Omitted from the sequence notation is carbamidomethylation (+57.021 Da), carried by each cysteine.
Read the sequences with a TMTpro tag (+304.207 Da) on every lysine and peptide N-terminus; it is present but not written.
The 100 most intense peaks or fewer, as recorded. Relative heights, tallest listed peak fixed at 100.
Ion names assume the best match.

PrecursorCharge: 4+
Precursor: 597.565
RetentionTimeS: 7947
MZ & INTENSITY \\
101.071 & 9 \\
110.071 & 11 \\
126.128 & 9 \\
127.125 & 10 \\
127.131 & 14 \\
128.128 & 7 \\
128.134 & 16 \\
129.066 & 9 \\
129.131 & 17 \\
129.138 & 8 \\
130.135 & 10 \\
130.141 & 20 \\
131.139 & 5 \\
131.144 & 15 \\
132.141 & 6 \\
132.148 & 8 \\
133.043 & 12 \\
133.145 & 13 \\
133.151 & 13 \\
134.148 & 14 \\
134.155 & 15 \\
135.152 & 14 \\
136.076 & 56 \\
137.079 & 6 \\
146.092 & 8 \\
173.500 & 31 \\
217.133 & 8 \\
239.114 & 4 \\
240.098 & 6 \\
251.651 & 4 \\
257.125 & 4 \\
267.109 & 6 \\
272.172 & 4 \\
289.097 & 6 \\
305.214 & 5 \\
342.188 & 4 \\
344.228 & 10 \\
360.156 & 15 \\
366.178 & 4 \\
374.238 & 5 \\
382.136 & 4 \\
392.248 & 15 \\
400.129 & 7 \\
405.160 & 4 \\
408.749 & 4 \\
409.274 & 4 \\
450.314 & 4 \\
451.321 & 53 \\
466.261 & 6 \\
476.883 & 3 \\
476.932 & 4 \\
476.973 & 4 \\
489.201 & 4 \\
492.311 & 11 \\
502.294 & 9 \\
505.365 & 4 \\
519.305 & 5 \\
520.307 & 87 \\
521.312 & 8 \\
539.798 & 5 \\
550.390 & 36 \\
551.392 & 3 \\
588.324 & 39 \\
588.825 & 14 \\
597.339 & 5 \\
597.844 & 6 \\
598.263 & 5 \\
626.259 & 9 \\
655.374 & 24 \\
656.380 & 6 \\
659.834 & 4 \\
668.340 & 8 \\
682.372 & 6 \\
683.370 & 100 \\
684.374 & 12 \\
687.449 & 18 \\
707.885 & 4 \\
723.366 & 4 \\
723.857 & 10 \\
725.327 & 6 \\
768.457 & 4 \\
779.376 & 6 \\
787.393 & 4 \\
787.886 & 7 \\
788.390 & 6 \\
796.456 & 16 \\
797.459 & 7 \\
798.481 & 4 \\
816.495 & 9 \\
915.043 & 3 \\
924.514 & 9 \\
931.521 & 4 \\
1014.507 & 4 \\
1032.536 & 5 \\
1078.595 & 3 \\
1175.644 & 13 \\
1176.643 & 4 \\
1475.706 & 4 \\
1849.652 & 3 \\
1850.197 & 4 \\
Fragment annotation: [(451.321, "y1"), (550.390, "y2"), (687.449, "y3"), (344.228, "y3 2+"), (816.495, "y4"), (408.749, "y4 2+"), (931.521, "y5"), (466.261, "y5 2+"), (1078.595, "y6"), (539.798, "y6 2+"), (1175.644, "y7"), (588.324, "y7 2+"), (668.340, "y8 2+"), (392.248, "b1"), (520.307, "b2"), (683.370, "b3"), (796.456, "b4"), (924.514, "b5"), (798.481, "y4-H2O"), (723.366, "y9-H2O 2+"), (723.857, "y9-NH3 2+"), (787.393, "y10-H2O 2+"), (787.886, "y10-NH3 2+"), (502.294, "b2-H2O"), (492.311, "a2"), (655.374, "a3"), (768.457, "a4"), (239.114, "int EH-CO"), (257.125, "int QQ"), (267.109, "int EH"), (289.097, "int QC"), (360.156, "int PFD"), (366.178, "int EHV"), (382.136, "int DEH"), (405.160, "int CPF"), (489.201, "int PFDE"), (626.259, "int PFDEH"), (725.327, "int PFDEHV"), (101.071, "imm(Q)"), (110.071, "imm(H)"), (133.043, "imm(C(cam))"), (136.076, "imm(Y)"), (305.214, "tag ion"), (126.128, "reporter"), (127.125, "reporter"), (127.131, "reporter"), (128.128, "reporter"), (128.134, "reporter"), (129.131, "reporter"), (129.138, "reporter"), (130.135, "reporter"), (130.141, "reporter"), (131.139, "reporter"), (131.144, "reporter"), (132.141, "reporter"), (132.148, "reporter"), (133.145, "reporter"), (133.151, "reporter"), (134.148, "reporter"), (134.155, "reporter"), (135.152, "reporter"), (137.079, "imm(Y) M+1"), (521.312, "b2 M+1"), (551.392, "y2 M+1"), (588.825, "y7 2+ M+1"), (656.380, "a3 M+1"), (684.374, "b3 M+1"), (788.390, "y10-NH3 2+ M+1"), (797.459, "b4 M+1"), (1176.643, "y7 M+1")]
Sequence: SQYLQQCPFDEHVK
Probability: 99%
Molecular formula: C94[13C]14H165N23[15N]4O31S; Matched intensity: 85%; Measured neutral mass: 2386.231 Da; Order not fixed by the main ion series: none

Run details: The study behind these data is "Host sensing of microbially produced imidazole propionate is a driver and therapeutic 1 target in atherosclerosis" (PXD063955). organism=Mus musculus. The digestion used trypsin. The measurements used Orbitrap Fusion as the mass spectrometer and HCD for fragmentation.